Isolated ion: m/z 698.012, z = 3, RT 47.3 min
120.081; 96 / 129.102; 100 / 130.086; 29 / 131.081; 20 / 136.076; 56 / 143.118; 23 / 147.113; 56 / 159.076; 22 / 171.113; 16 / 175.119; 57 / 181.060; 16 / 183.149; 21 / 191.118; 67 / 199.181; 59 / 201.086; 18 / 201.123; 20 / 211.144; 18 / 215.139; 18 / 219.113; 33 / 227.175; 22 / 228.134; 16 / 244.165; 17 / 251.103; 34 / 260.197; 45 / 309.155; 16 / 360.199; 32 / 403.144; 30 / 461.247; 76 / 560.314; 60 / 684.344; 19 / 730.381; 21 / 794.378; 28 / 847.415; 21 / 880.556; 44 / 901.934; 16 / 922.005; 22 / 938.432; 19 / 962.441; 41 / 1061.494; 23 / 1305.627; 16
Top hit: LLNNM(ox)SVDKVDYTNFFR
P(correct): 90%
PTMs: oxidation on M5 | Chemical formula: C93H142N24O29S | Cleavages seen: 6 of 16 | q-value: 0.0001 | Observed mass: 2091.014 Da | Residues whose order the peaks leave open: N3-K9, T13-F16
Peak identities: 120.08 Imm-F, 136.08 Imm-Y, 175.12 y1+, 199.18 a2+, 227.18 b2+, 684.34 y5+, 847.42 y6+, 962.44 y7+, 1061.49 y8+

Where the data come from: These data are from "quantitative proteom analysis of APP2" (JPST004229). The specimen is from Arabidopsis thaliana. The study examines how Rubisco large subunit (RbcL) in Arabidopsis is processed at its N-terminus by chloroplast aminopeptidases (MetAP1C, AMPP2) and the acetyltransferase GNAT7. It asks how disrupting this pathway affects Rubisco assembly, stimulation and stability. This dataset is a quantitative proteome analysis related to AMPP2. The digestion used trypsin. For these measurements the instrument was Orbitrap Exploris 480 and fragmentation was done by HCD.